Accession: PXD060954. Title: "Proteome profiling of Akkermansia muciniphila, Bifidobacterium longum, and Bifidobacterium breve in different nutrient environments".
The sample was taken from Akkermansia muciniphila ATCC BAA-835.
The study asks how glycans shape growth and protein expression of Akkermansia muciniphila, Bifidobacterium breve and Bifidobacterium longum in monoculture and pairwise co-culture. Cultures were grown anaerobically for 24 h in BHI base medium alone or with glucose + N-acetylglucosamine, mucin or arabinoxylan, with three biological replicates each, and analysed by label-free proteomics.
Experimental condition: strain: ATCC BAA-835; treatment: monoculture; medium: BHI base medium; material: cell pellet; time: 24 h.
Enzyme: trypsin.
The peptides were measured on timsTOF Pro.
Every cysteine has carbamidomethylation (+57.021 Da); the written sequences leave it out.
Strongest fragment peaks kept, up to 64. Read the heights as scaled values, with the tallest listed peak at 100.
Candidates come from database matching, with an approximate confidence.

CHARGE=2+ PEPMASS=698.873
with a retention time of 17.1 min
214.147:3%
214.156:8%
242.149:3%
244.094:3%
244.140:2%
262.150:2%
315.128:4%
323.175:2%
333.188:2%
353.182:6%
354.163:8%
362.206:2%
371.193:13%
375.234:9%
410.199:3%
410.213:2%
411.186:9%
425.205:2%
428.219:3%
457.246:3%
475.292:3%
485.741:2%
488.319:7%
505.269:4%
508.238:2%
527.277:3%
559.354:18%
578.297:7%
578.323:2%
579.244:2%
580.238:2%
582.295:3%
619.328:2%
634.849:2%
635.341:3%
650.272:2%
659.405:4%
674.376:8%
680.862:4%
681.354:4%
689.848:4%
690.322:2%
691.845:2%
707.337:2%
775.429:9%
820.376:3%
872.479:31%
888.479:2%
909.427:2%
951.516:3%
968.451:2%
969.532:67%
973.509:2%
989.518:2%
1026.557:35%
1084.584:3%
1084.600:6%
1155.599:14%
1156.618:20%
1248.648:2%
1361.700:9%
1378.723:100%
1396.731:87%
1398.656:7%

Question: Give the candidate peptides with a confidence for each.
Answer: QLEGPPTDALLSR, almost certain

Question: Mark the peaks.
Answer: 262.15 y2, 375.23 y3, 488.32 y4, 559.35 y5, 674.38 y6, 775.43 y7, 872.48 y8, 969.53 y9, 1026.56 y10, 1155.60 y11, 578.30 y11++, 634.85 y12++, 242.15 b2, 371.19 b3, 428.22 b4, 909.43 b9, 244.14 y2-H2O, 951.52 y9-H2O, 505.27 y10-NH3++, 353.18 b3-H2O, 354.16 b3-NH3, 410.20 b4-H2O, 411.19 b4-NH3, 508.24 b5-NH3, 820.38 b8-H2O, 214.16 a2, 1396.73 precursor

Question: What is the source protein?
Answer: Sel1 domain protein repeat-containing protein (Amuc_1976, B2UNS3), residues 44 to 56.

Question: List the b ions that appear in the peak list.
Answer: b2, b3, b4 and b9.

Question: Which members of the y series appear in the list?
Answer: y2, y3, y4, y5, y6, y7, y8, y9, y10, y11 and y12.

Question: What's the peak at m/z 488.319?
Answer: m/z 488.319 is due to y4, that is, the last 4 residues (LLSR), charge 1+.